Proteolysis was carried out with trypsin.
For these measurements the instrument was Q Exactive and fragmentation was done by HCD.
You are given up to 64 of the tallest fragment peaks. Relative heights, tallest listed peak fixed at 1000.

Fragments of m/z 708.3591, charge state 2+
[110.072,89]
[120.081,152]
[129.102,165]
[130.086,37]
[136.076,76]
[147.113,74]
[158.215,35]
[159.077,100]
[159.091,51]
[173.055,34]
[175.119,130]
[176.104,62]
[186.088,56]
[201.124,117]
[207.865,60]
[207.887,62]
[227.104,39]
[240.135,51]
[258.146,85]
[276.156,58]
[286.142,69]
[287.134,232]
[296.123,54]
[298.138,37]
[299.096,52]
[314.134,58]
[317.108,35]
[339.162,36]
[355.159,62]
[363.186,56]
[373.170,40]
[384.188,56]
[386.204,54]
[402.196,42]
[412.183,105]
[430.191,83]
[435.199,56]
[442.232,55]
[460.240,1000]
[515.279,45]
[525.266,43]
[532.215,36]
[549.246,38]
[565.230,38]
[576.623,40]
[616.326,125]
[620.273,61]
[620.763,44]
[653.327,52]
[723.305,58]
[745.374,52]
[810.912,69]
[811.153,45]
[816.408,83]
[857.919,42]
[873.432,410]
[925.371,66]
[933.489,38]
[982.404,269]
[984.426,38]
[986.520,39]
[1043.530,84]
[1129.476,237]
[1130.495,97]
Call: GDLSGIGAEGVPSEK 99%
Mods: none; Formula: C59H98N16O24; Share of listed intensity explained: 53%; Cleavages seen: 12 of 14; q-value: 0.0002; Precursor neutral mass: 1414.704 Da; Order not fixed by the main ion series: G1-D2, G10-V11
Peak assignments: 129.102 [y1-H2O+] | 130.086 [y1-NH3+] | 147.113 [y1+] | 173.055 [b2+] | 201.124 [int(LS)] | 258.146 [a3+] | 276.156 [y2+] | 286.142 [b3+] | 296.123 [int(PSE-H2O)] | 314.134 [int(PSE)] | 355.159 [b4-H2O+] | 363.186 [y3+] | 373.170 [b4+] | 402.196 [a5+] | 412.183 [b5-H2O+] | 430.191 [b5+] | 442.232 [y4-H2O+] | 460.240 [y4+] | 525.266 [b6-H2O+] | 616.326 [y6+] | 653.327 [b8-H2O+] | 745.374 [y7+] | 816.408 [y8+] | 873.432 [y9+] | 986.520 [y10+] | 1043.530 [y11+]